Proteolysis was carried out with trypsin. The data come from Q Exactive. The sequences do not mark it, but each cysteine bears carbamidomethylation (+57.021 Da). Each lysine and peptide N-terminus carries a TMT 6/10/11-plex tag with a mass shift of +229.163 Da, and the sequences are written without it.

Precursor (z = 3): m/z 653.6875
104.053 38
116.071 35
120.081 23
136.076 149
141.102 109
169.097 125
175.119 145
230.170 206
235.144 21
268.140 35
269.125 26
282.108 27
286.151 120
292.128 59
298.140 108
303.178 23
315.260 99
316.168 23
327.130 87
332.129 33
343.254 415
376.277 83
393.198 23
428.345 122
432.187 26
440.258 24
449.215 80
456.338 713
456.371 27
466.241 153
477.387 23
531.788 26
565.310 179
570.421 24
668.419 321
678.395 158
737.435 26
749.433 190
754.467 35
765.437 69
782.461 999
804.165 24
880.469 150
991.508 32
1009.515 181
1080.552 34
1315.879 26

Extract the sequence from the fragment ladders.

From precursor m/z 653.6875 and charge 3+, the neutral mass comes to 1958.041 Da.

y ions read from the C-terminal end; the starting point is water plus a proton (19.018):
y1 175.119: +156.101 = R
y2 303.178: +128.059 = Q
y3 466.241: +163.063 = Y
y4 565.310: +99.069 = V
y5 678.395: +113.085 = L/I
y6 749.433: +71.038 = A
y7 880.469: +131.036 = M
y8 1009.515: +129.046 = E
y9 1080.552: +71.037 = A
Delta (MH+ - last y): 878.50 = an open gap

The b-ion series, read from the N-terminus, with a start of 1.007 (one proton):
b1 343.254: +342.247 = L/I with the terminal +229.16
b2 456.338: +113.084 = L/I
b4 668.419: +212.081 = maybe D + P; order not shown
b5 782.461: +114.042 = N

Joining the ladders at b 782.461 and y 1080.552: 97.04 = P

So far the sequence reads LL{212.081}NPAEMALVYQR, with masses in place of the unread parts. L stands for leucine or isoleucine, which have the same mass.

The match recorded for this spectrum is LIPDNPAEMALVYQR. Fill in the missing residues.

PD weighs 212.080, for the gap of 212.081.
Total: 1958.050 Da calculated, 1958.041 Da from the precursor.

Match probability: 99%
Ions assigned:
175.119	y1
303.178	y2
466.241	y3
565.310	y4
678.395	y5
749.433	y6
880.469	y7
1009.515	y8
1080.552	y9
343.254	b1
456.338	b2
668.419	b4
782.461	b5
286.151	y2-NH3
449.215	y3-NH3
991.508	y8-H2O
765.437	b5-NH3
315.260	a1
428.345	a2
754.467	a5
141.102	PA-CO internal
169.097	PA internal
292.128	YQ internal
298.140	PAE internal
316.168	MAL internal
327.130	PDN internal
332.129	AEM internal
104.053	immonium M
136.076	immonium Y
230.170	intact tag